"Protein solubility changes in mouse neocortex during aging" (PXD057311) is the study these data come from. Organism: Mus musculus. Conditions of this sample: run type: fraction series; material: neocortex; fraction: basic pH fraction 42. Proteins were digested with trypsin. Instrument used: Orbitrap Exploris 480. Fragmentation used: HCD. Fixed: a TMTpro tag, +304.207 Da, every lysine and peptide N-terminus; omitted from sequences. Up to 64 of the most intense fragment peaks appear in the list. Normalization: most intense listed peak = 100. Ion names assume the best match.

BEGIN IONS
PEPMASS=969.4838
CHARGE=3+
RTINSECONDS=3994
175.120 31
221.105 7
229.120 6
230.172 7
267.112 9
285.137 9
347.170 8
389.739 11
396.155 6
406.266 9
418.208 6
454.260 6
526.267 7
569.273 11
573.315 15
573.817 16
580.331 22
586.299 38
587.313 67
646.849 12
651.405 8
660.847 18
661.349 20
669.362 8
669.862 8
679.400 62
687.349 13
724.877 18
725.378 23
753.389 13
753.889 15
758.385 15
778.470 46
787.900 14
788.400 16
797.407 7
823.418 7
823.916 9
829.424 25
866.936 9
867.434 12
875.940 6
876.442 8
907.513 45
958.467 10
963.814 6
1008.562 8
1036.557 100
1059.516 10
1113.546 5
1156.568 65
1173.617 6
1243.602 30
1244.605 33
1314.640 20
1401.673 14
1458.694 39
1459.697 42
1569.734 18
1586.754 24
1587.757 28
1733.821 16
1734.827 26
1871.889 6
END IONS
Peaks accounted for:
  175.120 y(1)
  347.170 y(3)
  418.208 y(4)
  586.299 y(6)
  687.349 y(7)
  758.385 y(8)
  829.424 y(9)
  958.467 y(10)
  1059.516 y(11)
  1156.568 y(12)
  1243.602 y(13)
  1314.640 y(14)
  1401.673 y(15)
  1458.694 y(16)
  1586.754 y(17)
  1733.821 y(18)
  406.266 b(1)
  580.331 b(3)
  679.400 b(4)
  778.470 b(5)
  907.513 b(6)
  1036.557 b(7)
  1173.617 b(8)
  587.313 b(8)^2
  660.847 b(9)^2
  724.877 b(10)^2
  753.389 b(11)^2
  875.940 b(14)^2
  569.273 y(6)-NH3
  285.137 y(6)-NH3^2
  1569.734 y(17)-NH3
  787.900 b(12)-H2O^2
  823.418 b(13)-H2O^2
  823.916 b(13)-NH3^2
  866.936 b(14)-H2O^2
  867.434 b(14)-NH3^2
  651.405 a(4)
  1008.562 a(7)
  963.814 p-NH3^3
  229.120 internal-VE
  267.112 internal-EH
  396.155 internal-EEH
  661.349 b(9)^2 isotope
  725.378 b(10)^2 isotope
  753.889 b(11)^2 isotope
  788.400 b(12)-H2O^2 isotope
  876.442 b(14)^2 isotope
  1244.605 y(13) isotope
  1459.697 y(16) isotope
  1587.757 y(17) isotope
  1734.827 y(18) isotope
Candidate: TSSVVEEHFQGSASPTEAATPAAGDR 99%
Modifications: only the fixed ones
Elemental formula: C116[13C]7H193N33[15N]2O46
Calculated mass: 2905.4014 Da
Precursor error: +9.7 ppm
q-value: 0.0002
Species: Mus musculus
Precursor neutral mass: 2905.430 Da